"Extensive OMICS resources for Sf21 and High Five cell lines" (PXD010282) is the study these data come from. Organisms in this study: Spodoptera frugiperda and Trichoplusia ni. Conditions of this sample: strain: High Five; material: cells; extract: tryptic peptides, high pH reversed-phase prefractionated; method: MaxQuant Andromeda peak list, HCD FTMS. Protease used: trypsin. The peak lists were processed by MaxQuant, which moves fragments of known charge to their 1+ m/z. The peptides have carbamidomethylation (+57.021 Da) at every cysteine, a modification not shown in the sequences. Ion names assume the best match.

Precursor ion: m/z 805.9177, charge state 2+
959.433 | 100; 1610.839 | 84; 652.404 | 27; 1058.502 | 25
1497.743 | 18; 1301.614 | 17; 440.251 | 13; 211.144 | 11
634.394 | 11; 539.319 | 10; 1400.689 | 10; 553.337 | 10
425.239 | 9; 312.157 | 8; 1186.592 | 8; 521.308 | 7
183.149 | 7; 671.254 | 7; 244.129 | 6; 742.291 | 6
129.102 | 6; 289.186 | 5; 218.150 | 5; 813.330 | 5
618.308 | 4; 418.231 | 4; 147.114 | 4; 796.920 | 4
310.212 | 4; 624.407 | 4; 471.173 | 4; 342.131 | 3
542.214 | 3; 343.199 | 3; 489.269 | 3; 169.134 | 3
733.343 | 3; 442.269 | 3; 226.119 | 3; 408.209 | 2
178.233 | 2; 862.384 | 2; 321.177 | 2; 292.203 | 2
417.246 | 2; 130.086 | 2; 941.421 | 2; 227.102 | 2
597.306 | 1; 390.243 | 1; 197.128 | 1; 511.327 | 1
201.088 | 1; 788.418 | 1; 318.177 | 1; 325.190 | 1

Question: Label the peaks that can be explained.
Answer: y1 +K 147.114, y2 +A 218.150, y3 +A 289.186, y4 +E 418.231, y5 +A 489.269, y6 +E 618.308, y7 +D 733.343, y8 +E 862.384, y9 +P 959.433, y10 +V 1058.502, y11 +K 1186.592, y12 +D 1301.614, y13 +V 1400.689, y14 +P 1497.743, b2 +LP 211.144, b3 +V 310.212, b4 +D 425.239, b5 +K 553.337, b6 +V 652.404, b11(2+) 597.306, y1-H2O 129.102, y1-NH3 130.086, y9-H2O 941.421, b3-H2O 292.203, b6-H2O 634.394, a2 183.149, a6 624.407, p-H2O(2+) 796.920, p 1610.839, internal PV-CO 169.134, internal PV 197.128, internal EA 201.088, internal PE 227.102, internal DK 244.129, internal PVD 312.157, internal PED 342.131, internal VDK 343.199, internal PVDK 440.251, internal VDKV 442.269, internal PEDE 471.173, internal PVDKV 539.319, internal PEDEA 542.214, internal PEDEAE 671.254

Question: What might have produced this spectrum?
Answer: LPVDKVPEDEAEAAK
ID confidence: 99%

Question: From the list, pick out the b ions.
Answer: b2, b3, b4, b5, b6 and b11.

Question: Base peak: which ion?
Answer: The peak at m/z 959.433 is y9: the last 9 residues (PEDEAEAAK), charge 1+.